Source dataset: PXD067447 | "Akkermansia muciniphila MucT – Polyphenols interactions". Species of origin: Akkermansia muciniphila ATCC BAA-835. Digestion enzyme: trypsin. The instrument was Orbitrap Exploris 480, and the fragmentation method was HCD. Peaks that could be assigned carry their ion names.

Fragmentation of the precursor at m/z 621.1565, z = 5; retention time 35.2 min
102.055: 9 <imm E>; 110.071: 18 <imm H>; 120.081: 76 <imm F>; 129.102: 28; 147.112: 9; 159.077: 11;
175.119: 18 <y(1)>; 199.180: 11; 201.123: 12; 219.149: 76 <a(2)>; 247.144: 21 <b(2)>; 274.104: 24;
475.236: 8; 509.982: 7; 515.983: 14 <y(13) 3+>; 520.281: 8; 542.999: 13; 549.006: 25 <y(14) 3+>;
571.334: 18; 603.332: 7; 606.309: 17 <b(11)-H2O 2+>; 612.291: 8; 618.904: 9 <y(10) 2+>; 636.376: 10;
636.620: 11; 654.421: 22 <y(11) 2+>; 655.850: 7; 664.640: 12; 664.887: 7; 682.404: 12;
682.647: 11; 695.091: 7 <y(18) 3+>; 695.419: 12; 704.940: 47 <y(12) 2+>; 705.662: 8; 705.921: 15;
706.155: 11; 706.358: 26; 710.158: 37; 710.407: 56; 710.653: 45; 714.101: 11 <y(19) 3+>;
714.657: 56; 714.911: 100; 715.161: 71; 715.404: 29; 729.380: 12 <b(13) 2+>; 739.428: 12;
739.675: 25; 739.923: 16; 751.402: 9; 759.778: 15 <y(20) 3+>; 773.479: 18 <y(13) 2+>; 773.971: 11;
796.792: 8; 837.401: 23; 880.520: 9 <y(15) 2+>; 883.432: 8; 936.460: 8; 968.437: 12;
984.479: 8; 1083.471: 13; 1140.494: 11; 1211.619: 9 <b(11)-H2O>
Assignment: FVEALHQHGPLLDVHTALAIPRELLRR (confidence 0.90)
Modified residues: none | Bond coverage: 11 of 26 | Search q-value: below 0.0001 | Stretches of unproven order: F1-V2, E3-Q7, P10-L12, L18-R26
Likely co-fragmented peptide: TGDMMWMIEK, charge 2, m/z 621.27; its peaks: 147.112: y(1); 159.077: b(2); 274.104: b(3); 520.281: y(4); 706.358: y(5); 837.401: y(6); 968.437: y(7); 1083.471: y(8); 1140.494: y(9)